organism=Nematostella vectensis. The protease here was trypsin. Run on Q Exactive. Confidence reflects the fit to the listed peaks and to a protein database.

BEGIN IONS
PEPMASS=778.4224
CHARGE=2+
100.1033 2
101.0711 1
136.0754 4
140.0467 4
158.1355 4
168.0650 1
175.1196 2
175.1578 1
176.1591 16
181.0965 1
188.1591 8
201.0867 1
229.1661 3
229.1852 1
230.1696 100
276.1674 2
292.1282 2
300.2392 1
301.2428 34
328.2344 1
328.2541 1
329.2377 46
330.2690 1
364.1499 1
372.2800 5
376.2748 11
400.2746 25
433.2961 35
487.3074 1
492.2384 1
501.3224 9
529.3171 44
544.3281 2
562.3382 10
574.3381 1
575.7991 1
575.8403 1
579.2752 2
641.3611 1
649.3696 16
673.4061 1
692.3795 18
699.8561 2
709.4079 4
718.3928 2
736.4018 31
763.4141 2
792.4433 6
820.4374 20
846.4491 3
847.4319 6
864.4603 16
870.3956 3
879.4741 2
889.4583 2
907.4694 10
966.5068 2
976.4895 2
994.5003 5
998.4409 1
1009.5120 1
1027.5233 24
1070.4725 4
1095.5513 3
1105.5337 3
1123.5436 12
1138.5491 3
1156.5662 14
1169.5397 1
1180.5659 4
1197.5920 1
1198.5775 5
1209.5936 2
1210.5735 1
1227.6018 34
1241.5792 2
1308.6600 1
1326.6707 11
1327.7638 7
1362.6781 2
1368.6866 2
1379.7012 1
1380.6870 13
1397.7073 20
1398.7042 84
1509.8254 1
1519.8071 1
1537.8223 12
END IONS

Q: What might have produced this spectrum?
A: [TMT6plex]-VAEYQSSEGK[TMT6plex]
ID confidence: 0.99

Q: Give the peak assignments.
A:
101.07,Imm-Q
136.08,Imm-Y
201.09,int AE
230.17,tag ion
292.13,int YQ
301.24,a1+
329.24,b1+
364.15,int AEY
372.28,a2+
376.27,y1+
400.27,b2+
433.30,y2+
501.32,a3+
529.32,b3+
544.33,y3-H2O+
562.34,y3+
649.37,y4+
692.38,b4+
718.39,y5-H2O+
736.40,y5+
792.44,a5+
820.44,b5+
846.45,y6-H2O+
847.43,y6-NH3+
864.46,y6+
879.47,a6+
889.46,b6-H2O+
907.47,b6+
966.51,a7+
976.49,b7-H2O+
994.50,b7+
1009.51,y7-H2O+
1027.52,y7+
1095.55,a8+
1105.53,b8-H2O+
1123.54,b8+
1138.55,y8-H2O+
1156.57,y8+
1180.57,b9+
1209.59,y9-H2O+
1210.57,y9-NH3+
1227.60,y9+

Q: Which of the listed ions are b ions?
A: b1, b2, b3, b4, b5, b6, b7, b8 and b9.

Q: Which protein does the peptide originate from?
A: Prolyl 4-hydroxylase alpha subunit Fe(2+) 2OG dioxygenase domain-containing protein (NEMVEDRAFT_v1g240746, A7RUA0), residues 292 to 301.

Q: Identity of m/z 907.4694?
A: The peak at m/z 907.4694 is the ion b6+, which here means the first 6 residues (VAEYQS), charge 1+.